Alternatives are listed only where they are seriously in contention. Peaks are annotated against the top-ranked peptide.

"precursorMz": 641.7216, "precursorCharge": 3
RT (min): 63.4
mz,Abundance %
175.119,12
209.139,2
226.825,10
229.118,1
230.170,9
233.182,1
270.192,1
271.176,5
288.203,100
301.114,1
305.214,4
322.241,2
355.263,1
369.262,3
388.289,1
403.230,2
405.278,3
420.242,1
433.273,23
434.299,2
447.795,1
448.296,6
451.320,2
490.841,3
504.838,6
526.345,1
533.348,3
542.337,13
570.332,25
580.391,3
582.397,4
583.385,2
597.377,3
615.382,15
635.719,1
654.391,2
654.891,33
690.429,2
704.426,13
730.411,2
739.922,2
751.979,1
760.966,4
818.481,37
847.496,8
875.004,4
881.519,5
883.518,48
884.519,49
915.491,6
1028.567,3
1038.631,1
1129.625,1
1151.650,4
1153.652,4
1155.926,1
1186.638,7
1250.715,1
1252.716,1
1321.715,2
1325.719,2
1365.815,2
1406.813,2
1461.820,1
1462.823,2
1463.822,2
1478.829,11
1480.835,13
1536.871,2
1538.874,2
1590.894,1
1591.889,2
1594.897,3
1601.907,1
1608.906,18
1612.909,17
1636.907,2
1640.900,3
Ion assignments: 175.119 y1, 288.203 y2, 403.230 y3, 615.382 y5, 730.411 y6, 915.491 y8, 1028.567 y9, 1129.625 y10, 1186.638 y11, 369.262 b1^2, 448.296 b3^2, 504.838 b4^2, 533.348 b5^2, 597.377 b6^2, 654.891 b7^2, 704.426 b8^2, 760.966 b9^2, 818.481 b10^2, 270.192 y2-H2O, 271.176 y2-NH3, 635.719 parent-H2O^3, 229.118 int ID, 301.114 int GQD, 305.214 tag ion
Peptide: (tmtpro)-K(tmtpro)GTLGQDVIDIR
Est. probability: 0.99
Elemental formula: C72[13C]14H149N19[15N]4O25
Monoisotopic mass: 1922.1446 Da
Matched intensity: 45%
Bond coverage: 11 of 11
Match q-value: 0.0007
Observed mass: 1922.143 Da
Stretches of unproven order: none

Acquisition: Digested with trypsin. Measurements were performed with Orbitrap Fusion Lumos as the instrument.